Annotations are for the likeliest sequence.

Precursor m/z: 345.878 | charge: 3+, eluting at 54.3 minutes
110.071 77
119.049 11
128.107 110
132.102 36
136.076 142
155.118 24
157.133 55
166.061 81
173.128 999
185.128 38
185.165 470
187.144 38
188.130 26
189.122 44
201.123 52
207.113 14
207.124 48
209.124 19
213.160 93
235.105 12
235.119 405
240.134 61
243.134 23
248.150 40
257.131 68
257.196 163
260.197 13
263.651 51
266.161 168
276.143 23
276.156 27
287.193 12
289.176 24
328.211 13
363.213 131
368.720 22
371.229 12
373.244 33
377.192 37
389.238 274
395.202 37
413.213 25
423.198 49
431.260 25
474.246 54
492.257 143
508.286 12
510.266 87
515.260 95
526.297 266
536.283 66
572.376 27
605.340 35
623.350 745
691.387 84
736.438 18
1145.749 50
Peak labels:
132.102 → y1 +L
389.238 → y3 +KE
526.297 → y4 +H
263.651 → y4^2
623.350 → y5 +P
736.438 → y6 +L
368.720 → y6^2
201.123 → b2 +SI
243.134 → y2-18
371.229 → y3-18
508.286 → y4-18
605.340 → y5-18
173.128 → a2
185.165 → int(IV-28)
207.124 → int(PH-28)
213.160 → int(IV)
235.119 → int(PH)
266.161 → int(HK)
363.213 → int(PHK)
377.192 → int(HKE-18)
395.202 → int(HKE)
492.257 → int(PHKE)
110.071 → immonium H
Rank 1: SIVLPHKEL - 0.99
Modifications: none
Monoisotopic mass: 1034.6124 Da
Matched intensity: 72%
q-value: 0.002
Protein: Mannose-1-phosphate guanylyltransferase regulatory subunit alpha (GMPPA, Q96IJ6)
Position in protein: 402-410
Observed mass: 1034.612 Da
Order not shown by the fragments: S1-I2, K7-E8

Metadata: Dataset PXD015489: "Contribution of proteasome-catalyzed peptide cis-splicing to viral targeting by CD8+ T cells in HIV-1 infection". Taxonomy: Homo sapiens. Sample conditions: strain: CD4.221 HLA-C*03:03 transfectant; material: B cell line cells; treatment: HIV-1 NL4-3 infection; extract: HLA class I-bound peptides (W6/32 immunoprecipitation). Enzyme field: none; sample not digested. Measured on Orbitrap Fusion Lumos.